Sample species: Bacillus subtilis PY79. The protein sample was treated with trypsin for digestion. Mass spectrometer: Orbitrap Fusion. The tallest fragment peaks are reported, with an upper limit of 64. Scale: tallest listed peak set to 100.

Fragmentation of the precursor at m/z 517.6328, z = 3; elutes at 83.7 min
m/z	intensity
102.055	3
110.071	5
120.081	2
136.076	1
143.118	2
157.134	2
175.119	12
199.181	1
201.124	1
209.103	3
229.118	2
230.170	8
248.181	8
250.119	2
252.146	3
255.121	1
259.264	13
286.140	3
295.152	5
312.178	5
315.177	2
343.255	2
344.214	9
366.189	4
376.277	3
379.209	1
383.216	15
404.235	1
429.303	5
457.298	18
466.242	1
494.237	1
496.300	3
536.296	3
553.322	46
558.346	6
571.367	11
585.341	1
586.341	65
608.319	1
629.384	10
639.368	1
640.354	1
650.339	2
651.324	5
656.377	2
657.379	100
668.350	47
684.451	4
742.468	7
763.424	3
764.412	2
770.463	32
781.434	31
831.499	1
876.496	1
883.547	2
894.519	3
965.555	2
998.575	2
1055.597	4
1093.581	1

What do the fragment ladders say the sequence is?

For the precursor at m/z 517.6328 in charge state 3+, the neutral mass is 1549.877 Da.

y-ion ladder, read starting at the C-terminus, from H2O plus a proton (19.018):
y1 175.119: +156.101 = R
y2 312.178: +137.059 = H
y3 383.216: +71.038 = A
y4 496.300: +113.084 = L/I
y5 553.322: +57.022 = G
y6 668.350: +115.028 = D
y7 781.434: +113.084 = L/I
y8 894.519: +113.085 = L/I
y9 965.555: +71.036 = A
Remaining mass between the last y ion and MH+: 585.33 = residues left unassigned

b ladder as read from the N-terminus, with a proton (1.007) as the base:
b1 344.214: +343.207 = N with the terminal +229.16
b2 457.298: +113.084 = L/I
b3 586.341: +129.043 = E
b4 657.379: +71.038 = A
b5 770.463: +113.084 = L/I
b6 883.547: +113.084 = L/I
b7 998.575: +115.028 = D
b8 1055.597: +57.022 = G

We match the spectrum to [TMT6plex]-NLEAILDGIAHR, calculated mass 1549.878 Da. The ladders do not distinguish L from I.

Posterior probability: 0.99
Peak labels:
imm. E	102.055
imm. H	110.071
y1+	175.119
int LD-CO	201.124
int AH	209.103
int LD	229.118
intact tag	230.170
int LDG	286.140
y2-NH3+	295.152
y2+	312.178
b1+	344.214
y3-NH3+	366.189
int GIAH	379.209
y3+	383.216
a2+	429.303
b2+	457.298
y4+	496.300
y5-NH3+	536.296
y5+	553.322
a3+	558.346
b3+	586.341
a4+	629.384
b4-H2O+	639.368
b4-NH3+	640.354
y6-H2O+	650.339
y6-NH3+	651.324
b4+	657.379
y6+	668.350
a5+	742.468
y7-H2O+	763.424
y7-NH3+	764.412
b5+	770.463
y7+	781.434
b6+	883.547
y8+	894.519
y9+	965.555
b7+	998.575
b8+	1055.597